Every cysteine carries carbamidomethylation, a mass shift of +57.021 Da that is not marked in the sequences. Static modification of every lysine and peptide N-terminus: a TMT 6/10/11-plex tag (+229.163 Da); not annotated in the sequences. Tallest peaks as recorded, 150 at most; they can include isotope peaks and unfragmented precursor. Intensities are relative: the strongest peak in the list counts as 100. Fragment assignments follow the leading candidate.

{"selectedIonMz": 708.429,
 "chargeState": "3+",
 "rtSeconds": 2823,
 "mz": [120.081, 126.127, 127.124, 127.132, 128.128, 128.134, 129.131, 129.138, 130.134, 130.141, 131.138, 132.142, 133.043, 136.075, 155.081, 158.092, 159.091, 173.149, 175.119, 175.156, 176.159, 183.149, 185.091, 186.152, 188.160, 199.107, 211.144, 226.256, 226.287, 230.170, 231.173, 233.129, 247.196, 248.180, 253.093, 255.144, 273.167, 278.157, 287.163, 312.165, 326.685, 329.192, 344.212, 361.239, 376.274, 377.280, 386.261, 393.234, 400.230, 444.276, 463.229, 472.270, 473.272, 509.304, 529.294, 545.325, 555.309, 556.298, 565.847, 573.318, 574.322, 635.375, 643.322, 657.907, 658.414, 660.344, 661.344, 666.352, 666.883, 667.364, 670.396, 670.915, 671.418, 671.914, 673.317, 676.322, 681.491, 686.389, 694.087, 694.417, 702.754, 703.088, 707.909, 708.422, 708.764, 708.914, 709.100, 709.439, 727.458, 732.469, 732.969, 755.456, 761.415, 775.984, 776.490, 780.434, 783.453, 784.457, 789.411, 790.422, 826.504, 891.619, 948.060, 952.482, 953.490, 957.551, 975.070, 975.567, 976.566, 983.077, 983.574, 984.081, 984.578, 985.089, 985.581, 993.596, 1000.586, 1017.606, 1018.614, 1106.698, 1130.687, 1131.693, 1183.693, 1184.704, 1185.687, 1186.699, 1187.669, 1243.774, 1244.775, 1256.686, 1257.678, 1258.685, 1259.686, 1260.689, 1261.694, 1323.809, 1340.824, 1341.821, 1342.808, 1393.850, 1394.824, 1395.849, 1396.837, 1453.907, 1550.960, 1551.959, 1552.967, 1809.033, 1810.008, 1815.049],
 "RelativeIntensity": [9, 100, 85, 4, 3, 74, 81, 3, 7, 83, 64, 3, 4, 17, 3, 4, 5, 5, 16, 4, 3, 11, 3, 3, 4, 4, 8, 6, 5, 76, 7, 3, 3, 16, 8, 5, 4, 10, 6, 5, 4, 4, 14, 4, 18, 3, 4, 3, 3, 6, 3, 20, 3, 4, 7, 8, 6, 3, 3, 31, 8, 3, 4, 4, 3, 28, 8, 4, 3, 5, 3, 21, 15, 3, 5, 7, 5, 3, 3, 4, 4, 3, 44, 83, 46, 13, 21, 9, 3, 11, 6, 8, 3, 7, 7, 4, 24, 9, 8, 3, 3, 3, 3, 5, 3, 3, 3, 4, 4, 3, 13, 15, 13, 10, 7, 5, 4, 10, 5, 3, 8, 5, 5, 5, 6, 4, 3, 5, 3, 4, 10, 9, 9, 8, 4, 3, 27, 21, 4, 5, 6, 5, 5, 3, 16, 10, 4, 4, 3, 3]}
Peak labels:
y1 +R: 175.119
y3 +GP: 329.192
y4 +A: 400.230
y6 +PY: 660.344
y7 +K: 1017.606
y7^2+: 509.304
y8 +I: 1130.687
y8^2+: 565.847
y9 +L: 1243.774
y10 +P: 1340.824
y10^2+: 670.915
y11 +L: 1453.907
y11^2+: 727.458
y12 +P: 1550.960
y12^2+: 775.984
y13^2+ +T: 826.504
b1 +N: 344.212
b2 +Q: 472.270
b3 +T: 573.318
b5 +PL: 783.453
b7 +PL: 993.596
b9^2+ +IK: 732.469
y1-NH3: 158.092
y2-NH3: 255.144
y3-NH3: 312.165
y6-NH3: 643.322
b3-H2O: 555.309
a2: 444.276
a3: 545.325
a5: 755.456
precursor-NH3^3+: 702.754
int. GP: 155.081
int. PL-CO: 183.149
int. TP: 199.107
int. PL: 211.144
int. PLPLIK: 891.619
imm. Y: 136.075
cleaved tag: 230.170
reporter: 126.127
reporter: 127.124
reporter: 127.132
reporter: 128.128
reporter: 128.134
reporter: 129.131
reporter: 129.138
reporter: 130.134
reporter: 130.141
reporter: 131.138
reporter M+1: 132.142
cleaved tag M+1: 231.173
b2 M+1: 473.272
b3 M+1: 574.322
y6 M+1: 661.344
y10^2+ M+1: 671.418
y10^2+ M+2: 671.914
precursor-NH3^3+ M+1: 703.088
b9^2+ M+1: 732.969
y12^2+ M+1: 776.490
b5 M+1: 784.457
y7 M+1: 1018.614
y8 M+1: 1131.693
y9 M+1: 1244.775
y10 M+1: 1341.821
y12 M+1: 1551.959
y12 M+2: 1552.967
Putative peptide: NQTPLPLIKPYAGPR (near certain)
Mods: only the fixed ones | Source protein: Transcription initiation factor TFIID subunit 9B (TAF9B, Q9HBM6) | Residues: 100-114 | Species: Homo sapiens | Precursor neutral mass: 2122.265 Da

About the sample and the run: Organism(s): Homo sapiens. Sample conditions: strain: SaOS-2; material: osteosarcoma cells; tmt mix: MST4 overexpression and empty vector control, three replicates each. Peptides were generated by digestion with trypsin. Mass spectrometer Orbitrap Fusion, fragmentation HCD.